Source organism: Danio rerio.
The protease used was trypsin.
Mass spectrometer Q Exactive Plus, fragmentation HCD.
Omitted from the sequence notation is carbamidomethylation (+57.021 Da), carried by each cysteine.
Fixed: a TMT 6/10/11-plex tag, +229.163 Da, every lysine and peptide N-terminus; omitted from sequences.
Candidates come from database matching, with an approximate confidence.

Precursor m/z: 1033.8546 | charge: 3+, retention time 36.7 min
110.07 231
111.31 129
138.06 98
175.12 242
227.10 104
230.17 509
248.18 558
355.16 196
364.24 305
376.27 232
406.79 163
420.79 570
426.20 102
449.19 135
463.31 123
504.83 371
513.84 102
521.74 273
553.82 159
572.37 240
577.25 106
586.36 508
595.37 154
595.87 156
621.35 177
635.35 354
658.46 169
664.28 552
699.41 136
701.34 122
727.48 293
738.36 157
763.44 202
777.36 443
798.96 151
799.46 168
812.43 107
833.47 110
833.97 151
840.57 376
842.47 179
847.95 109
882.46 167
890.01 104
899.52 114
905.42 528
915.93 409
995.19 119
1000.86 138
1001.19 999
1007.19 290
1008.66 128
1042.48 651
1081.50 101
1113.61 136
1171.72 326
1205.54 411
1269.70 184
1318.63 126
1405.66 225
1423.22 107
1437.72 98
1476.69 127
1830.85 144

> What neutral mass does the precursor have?
3098.542 Da, from (m/z − 1.00728) × 3.

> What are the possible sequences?
AKS(ph)LPAYPEQASLYHQISQNCR (99%)

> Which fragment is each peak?
m/z 1001.19: precursor-H3PO4+++
m/z 1042.48: y8
m/z 420.79: b4-H3PO4++
m/z 664.28: y5
m/z 905.42: y7
m/z 230.17: cleaved tag
m/z 586.36: b7-H3PO4++
m/z 777.36: y6
m/z 1205.54: y9
m/z 915.93: y15++
m/z 840.57: b4-H3PO4
m/z 504.83: b6-H3PO4++
m/z 635.35: b7++
m/z 1171.72: b7-H3PO4
m/z 364.24: b3-H3PO4++
m/z 727.48: b3-H3PO4
m/z 521.74: y8++
m/z 175.12: y1
m/z 110.07: H immonium
m/z 1405.66: y11
m/z 763.44: b10-H3PO4++
m/z 355.16: internal PEQ
m/z 1269.70: b7
m/z 842.47: b12-H3PO4++
m/z 658.46: b2
m/z 799.46: b11-H3PO4++ iso1
m/z 882.46: b12-H2O++
m/z 553.82: b6++
m/z 798.96: b11-H3PO4++
m/z 1830.85: y15
m/z 699.41: b9-H3PO4++
m/z 449.19: y3
m/z 1008.66: b6-H3PO4
m/z 1476.69: y12
m/z 1318.63: y10
m/z 847.95: b11++
m/z 812.43: b10++
m/z 577.25: y4
m/z 227.10: internal PE
m/z 426.20: internal PEQA
m/z 1081.50: y18++